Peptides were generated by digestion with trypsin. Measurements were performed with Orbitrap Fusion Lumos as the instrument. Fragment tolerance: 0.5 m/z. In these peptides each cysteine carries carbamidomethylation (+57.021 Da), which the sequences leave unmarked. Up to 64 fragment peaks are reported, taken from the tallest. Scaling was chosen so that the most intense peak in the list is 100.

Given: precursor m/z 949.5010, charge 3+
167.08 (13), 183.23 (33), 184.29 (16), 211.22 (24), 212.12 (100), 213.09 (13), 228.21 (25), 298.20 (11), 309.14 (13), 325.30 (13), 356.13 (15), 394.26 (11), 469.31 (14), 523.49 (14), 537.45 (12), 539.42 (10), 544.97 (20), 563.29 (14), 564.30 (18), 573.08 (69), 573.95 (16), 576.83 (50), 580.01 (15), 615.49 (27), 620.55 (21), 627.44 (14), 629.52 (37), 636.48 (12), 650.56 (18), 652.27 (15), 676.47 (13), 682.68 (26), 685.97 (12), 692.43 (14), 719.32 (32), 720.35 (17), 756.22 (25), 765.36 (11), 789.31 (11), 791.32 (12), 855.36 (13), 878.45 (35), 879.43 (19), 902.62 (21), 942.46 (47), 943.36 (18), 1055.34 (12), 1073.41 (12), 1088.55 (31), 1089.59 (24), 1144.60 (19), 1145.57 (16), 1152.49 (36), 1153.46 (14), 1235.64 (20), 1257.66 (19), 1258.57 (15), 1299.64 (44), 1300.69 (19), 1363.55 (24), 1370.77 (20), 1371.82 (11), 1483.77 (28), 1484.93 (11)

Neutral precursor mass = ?
With 1.00728 as the proton mass, (m/z − 1.00728) × 3 = 2845.481 Da.

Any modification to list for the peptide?
Yes, it is modified: oxidation on M22 and oxidation on M25.

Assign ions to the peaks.
756.22 [y6]; 855.36 [y7 +V]; 942.46 [y8 +S]; 1152.49 [y10 +PI]; 576.83 [y10^2+]; 1363.55 [y12 +PN]; 228.21 [b2 +VQ]; 356.13 [b3 +Q]; 469.31 [b4 +L]; 719.32 [b6 +IH]; 1073.41 [b10]; 537.45 [b10^2+]; 1144.60 [b11 +A]; 573.08 [b11^2+]; 1257.66 [b12 +L]; 629.52 [b12^2+]; 1370.77 [b13 +L]; 685.97 [b13^2+]; 1483.77 [b14 +L]; 791.32 [b15^2+ +P]; 878.45 [y16-H2O^2+]; 564.30 [b5-H2O]; 720.35 [b6 13C]; 943.36 [y8 13C]; 1145.57 [b11 13C]; 1153.46 [y10 13C]; 1258.57 [b12 13C]; 1371.82 [b13 13C]; 1484.93 [b14 13C]

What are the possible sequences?
VQQLIHPGAEALLLPNPISVEM[Oxidation]SAM[Oxidation]R 0.99